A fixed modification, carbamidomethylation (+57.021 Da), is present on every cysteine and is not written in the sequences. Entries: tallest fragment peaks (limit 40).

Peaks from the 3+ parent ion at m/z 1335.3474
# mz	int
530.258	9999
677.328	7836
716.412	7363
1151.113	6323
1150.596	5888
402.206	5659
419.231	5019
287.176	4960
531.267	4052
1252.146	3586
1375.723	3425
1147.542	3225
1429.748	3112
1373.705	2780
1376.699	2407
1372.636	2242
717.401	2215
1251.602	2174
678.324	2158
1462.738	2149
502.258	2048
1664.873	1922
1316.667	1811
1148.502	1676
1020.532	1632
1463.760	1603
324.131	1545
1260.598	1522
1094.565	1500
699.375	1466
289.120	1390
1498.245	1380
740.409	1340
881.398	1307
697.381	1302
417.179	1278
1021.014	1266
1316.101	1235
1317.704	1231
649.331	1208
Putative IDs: {"[Delta:H(2)C(2)]-LFDQFFGEHLLESDLFSTATSLSPFYLRPPSFLR": 0.40}
Peaks accounted for: 287.176 = b2 | 324.131 = int(GEH) | 402.206 = b3 | 530.258 = b4 | 649.331 = a5 | 677.328 = b5 | 699.375 = y6-17 | 716.412 = y6 | 740.409 = y12^2+ | 1020.532 = y18^2+ | 1147.542 = b9 | 1260.598 = b10 | 1373.705 = b11

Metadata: The sample was prepared from Mus musculus. The study asks how diabetes changes the retinal proteome and O-glycoproteome in mice. Retinas from streptozotocin-induced diabetic and vehicle-treated control mice were taken 12 weeks after injection and analysed by global GeLC-MS/MS proteomics, with a separate O-glycan enriched workflow. Proteins were cut into peptides with trypsin. Note that the data were acquired on LTQ Orbitrap Velos with HCD fragmentation.